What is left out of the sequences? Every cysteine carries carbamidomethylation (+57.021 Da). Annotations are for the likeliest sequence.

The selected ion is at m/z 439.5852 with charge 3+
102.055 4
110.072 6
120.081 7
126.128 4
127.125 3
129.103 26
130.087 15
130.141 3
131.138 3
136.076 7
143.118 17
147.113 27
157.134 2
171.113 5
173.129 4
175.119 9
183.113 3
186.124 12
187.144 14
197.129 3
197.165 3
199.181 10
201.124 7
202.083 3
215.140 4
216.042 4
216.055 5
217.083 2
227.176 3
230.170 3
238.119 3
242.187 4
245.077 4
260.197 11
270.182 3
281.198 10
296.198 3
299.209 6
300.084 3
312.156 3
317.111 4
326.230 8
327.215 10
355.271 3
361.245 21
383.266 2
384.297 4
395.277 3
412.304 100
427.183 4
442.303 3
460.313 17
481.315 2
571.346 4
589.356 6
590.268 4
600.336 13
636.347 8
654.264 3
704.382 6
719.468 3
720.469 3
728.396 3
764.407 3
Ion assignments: 102.055 [Imm-E], 129.103 [y1-H2O], 130.087 [y1-NH3], 147.113 [y1], 186.124 [b2], 242.187 [y2-H2O], 260.197 [y2], 281.198 [b3-H2O], 299.209 [b3], 317.111 [int(SND)], 355.271 [int(KLL)], 361.245 [y3], 442.303 [y4-H2O], 460.313 [y4], 481.315 [b5-H2O], 571.346 [y5-H2O], 589.356 [y5], 704.382 [y6], 728.396 [b7]
Likeliest peptide: GKLLSNDEVTIK 99%
Chemical formula: C57H101N15O20
Theoretical neutral mass: 1315.7347 Da
Precursor mass error: -0.7 ppm
Cleavages seen: 8 of 11
Species: Homo sapiens

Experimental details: Conditions of this sample: material: SDS-PAGE gel band of immunoprecipitate; treatment: immunoprecipitation with monoclonal antibody; extract: antibody pull-down, in-gel digest. Cleaved with trypsin. Ion dissociation was performed by HCD.